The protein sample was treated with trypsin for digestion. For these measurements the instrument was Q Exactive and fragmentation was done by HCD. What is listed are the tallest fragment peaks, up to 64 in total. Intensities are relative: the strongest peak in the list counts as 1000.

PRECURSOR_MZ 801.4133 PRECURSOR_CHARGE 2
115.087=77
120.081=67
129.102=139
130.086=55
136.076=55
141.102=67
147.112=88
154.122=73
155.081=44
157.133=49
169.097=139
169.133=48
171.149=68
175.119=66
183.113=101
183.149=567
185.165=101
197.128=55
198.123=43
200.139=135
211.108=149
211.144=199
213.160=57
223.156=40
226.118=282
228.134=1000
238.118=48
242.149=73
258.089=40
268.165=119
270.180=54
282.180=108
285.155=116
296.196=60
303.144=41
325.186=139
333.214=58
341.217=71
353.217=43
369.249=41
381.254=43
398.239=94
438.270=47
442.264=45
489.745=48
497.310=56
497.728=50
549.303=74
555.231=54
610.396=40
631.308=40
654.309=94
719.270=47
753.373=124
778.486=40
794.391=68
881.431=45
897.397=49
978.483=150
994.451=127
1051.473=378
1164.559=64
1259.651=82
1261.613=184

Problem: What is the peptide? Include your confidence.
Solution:
1. INIPIGPCGGMCLSVK - 0.99

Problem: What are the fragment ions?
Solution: {"228.13": "b2", "1051.47": "y11", "1261.61": "y13", "211.11": "b2-NH3", "129.10": "y1-H2O", "325.19": "internal-NIP", "200.14": "a2", "994.45": "y10", "268.17": "internal-PIG", "147.11": "y1", "549.30": "y5", "341.22": "b3", "794.39": "y8", "1164.56": "y12", "333.21": "y3", "130.09": "y1-NH3", "497.73": "y10^2+", "897.40": "y9", "438.27": "b4", "258.09": "internal-GPC", "631.31": "y13^2+"}